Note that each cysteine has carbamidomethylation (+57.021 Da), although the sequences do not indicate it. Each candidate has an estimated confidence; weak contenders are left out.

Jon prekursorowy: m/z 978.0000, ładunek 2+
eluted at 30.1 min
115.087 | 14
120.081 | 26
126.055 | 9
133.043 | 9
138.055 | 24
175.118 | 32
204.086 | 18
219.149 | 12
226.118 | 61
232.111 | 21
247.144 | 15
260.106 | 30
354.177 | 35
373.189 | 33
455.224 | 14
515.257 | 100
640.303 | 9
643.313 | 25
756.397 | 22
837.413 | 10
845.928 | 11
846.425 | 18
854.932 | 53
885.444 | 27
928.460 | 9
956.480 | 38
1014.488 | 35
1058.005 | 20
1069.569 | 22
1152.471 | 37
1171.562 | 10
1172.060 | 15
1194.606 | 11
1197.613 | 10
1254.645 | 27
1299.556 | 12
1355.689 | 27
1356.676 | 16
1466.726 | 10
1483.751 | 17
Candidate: VFPQQTGQLAELQPQDR [0.99]
Modified residues: none
Calculated mass: 1953.9908 Da
Mass error: -2.8 ppm
Matched intensity: 69%
Bond coverage: 13 of 16
Source protein: Hepcidin (HAMP, P81172)
Residues: 26-42
Neutral mass: 1953.985 Da
Order taken from the database: P3-Q4, P14-D16
Fragment ions: 175.118 = y1, 515.257 = y4, 643.313 = y5, 756.397 = y6, 885.444 = y7, 956.480 = y8, 1069.569 = y9, 1197.613 = y10, 1254.645 = y11, 1355.689 = y12, 1483.751 = y13, 854.932 = y15++, 928.460 = y16++, 247.144 = b2, 1466.726 = y13-NH3, 845.928 = y15-H2O++, 846.425 = y15-NH3++, 455.224 = b4-NH3, 219.149 = a2, 226.118 = int. PQ, 354.177 = int. PQQ, 373.189 = int. FPQ, 640.303 = int. PQQTGQ, 120.081 = immonium F

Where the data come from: This sample is of Homo sapiens origin. Peptides were fragmented with HCD.